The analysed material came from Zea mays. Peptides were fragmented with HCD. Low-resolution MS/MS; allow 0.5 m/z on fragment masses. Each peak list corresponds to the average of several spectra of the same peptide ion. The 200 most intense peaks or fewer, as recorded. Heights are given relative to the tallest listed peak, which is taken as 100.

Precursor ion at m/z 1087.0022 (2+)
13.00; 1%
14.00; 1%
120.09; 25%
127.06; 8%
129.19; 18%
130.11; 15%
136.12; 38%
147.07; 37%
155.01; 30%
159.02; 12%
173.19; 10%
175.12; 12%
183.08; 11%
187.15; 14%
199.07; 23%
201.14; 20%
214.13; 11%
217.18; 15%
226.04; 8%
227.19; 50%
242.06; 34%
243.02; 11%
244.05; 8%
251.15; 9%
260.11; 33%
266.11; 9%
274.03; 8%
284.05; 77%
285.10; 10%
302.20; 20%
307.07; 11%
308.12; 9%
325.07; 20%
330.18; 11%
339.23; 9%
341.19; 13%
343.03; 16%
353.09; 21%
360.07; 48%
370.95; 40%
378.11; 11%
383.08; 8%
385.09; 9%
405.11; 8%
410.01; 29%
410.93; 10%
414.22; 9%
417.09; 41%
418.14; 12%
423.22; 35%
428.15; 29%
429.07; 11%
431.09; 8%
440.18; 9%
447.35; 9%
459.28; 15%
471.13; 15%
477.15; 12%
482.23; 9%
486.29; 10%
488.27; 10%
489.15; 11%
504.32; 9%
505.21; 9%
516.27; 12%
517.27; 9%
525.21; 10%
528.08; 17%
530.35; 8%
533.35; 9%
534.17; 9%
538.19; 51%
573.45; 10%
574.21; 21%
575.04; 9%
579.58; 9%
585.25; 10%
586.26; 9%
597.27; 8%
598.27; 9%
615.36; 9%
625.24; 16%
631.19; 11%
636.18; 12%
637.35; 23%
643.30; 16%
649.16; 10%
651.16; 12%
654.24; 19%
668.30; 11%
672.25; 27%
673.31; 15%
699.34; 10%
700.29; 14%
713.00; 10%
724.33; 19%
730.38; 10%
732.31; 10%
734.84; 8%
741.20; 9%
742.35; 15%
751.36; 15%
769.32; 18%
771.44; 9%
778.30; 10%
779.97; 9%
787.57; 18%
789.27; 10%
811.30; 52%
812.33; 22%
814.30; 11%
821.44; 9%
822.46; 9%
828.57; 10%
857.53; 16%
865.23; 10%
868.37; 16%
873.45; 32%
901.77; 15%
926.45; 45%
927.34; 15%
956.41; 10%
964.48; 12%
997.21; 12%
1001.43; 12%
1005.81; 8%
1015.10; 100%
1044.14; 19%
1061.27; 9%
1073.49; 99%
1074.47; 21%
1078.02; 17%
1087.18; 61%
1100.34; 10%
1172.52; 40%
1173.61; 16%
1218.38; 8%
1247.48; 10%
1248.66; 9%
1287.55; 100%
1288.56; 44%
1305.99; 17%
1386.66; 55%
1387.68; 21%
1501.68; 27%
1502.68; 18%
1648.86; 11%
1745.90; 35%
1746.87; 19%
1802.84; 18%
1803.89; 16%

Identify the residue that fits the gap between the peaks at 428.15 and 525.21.
A residue mass of 97.05, that of proline (P), matches the observed gap of 97.06.

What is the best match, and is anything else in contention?
SGPEGPFDVDVFDSSVDYIK 99%

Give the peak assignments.
1015.10 = y18++; 1287.55 = y11; 1073.49 = y9; 1386.66 = y12; 811.30 = y7; 538.19 = y4; 926.45 = y8; 1288.56 = y11 isotope; 1172.52 = y10; 370.95 = b4; 136.12 = immonium Y; 147.07 = y1; 423.22 = y3; 1745.90 = y15; 242.06 = b3; 260.11 = y2; 873.45 = y15++; 428.15 = b5; 1501.68 = y13; 672.25 = b7; 120.09 = immonium F; 637.35 = y5; 812.33 = y7 isotope; 1074.47 = y9 isotope; 1387.68 = y12 isotope; 353.09 = b4-H2O; 724.33 = y6; 654.24 = b7-H2O; 1746.87 = y15 isotope; 769.32 = b8-H2O; 1802.84 = y16; 1502.68 = y13 isotope; 1078.02 = prec-H2O++; 1803.89 = y16 isotope; 1173.61 = y10 isotope; 868.37 = b9-H2O; 343.03 = a4; 927.34 = y8 isotope; 751.36 = y13++; 673.31 = b7 isotope; 1001.43 = b10; 214.13 = a3; 1648.86 = y14; 429.07 = b5 isotope; 525.21 = b6; 1247.48 = b12; 1100.34 = b11; 1248.66 = b12 isotope; 127.06 = b2-H2O

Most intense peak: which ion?
Peak m/z 1015.10 -> y18++: the last 18 residues (PEGPFDVDVFDSSVDYIK), charge 2+.

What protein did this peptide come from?
Phosphoglucomutase, cytoplasmic 1 (P93804), residues 184 to 203.

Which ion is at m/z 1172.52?
For m/z 1172.52, the assignment is y10: the last 10 residues (VFDSSVDYIK), charge 1+.

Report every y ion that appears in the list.
y1, y2, y3, y4, y5, y6, y7, y8, y9, y10, y11, y12, y13, y14, y15, y16 and y18.